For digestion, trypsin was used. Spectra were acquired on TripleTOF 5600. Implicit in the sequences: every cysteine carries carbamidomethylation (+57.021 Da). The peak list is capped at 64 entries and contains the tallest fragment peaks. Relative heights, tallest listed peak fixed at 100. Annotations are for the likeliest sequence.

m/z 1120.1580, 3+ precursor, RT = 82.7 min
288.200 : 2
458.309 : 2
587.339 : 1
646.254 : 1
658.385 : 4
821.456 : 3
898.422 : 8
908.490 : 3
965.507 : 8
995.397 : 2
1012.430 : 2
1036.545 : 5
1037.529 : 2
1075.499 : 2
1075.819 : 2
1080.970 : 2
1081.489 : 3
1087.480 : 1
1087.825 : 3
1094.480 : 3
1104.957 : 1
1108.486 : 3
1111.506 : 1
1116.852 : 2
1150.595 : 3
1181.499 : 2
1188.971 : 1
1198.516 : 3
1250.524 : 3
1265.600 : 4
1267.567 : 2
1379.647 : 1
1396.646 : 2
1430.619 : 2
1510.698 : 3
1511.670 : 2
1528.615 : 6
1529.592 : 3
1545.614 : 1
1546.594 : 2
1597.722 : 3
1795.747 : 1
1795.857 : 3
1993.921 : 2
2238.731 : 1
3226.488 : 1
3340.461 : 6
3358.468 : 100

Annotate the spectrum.
3358.468 [parent+], 898.422 [y17++], 965.507 [y9+], 1036.545 [y10+], 1265.600 [y12+], 658.385 [y6+], 1150.595 [y11+], 1094.480 [b11-NH3+], 1597.722 [y15+], 1795.857 [y17+], 821.456 [y7+], 1198.516 [b12+], 908.490 [y8+], 1510.698 [y14+], 1181.499 [b12-NH3+], 1080.970 [y20++], 1267.567 [b13-H3PO4+], 1993.921 [y19+], 458.309 [y4+], 1546.594 [b15-NH3+], 288.200 [y2+], 1396.646 [y13+], 995.397 [b10-NH3+], 1075.499 [y21-H3PO4++], 1012.430 [b10+], 1104.957 [b21++], 1188.971 [b23-NH3++], 1111.506 [b11+], 1087.480 [parent-H3PO4+++], 1545.614 [b15-H2O+], 1379.647 [y13-NH3+], 646.254 [int PTSNMD]

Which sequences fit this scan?
QGTEADTATHVSS(+79.97)PTPTSNMDNAGSYAEAVLR - good, 95%

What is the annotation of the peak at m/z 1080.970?
You are looking at y20++ at m/z 1080.970, which corresponds to the last 20 residues (SPTPTSNMDNAGSYAEAVLR), charge 2+.

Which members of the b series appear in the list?
b10, b11, b12 and b21.

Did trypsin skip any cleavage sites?
The peptide contains none.

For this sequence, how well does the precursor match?
Calc. m/z 1120.1558, error +1.9 ppm.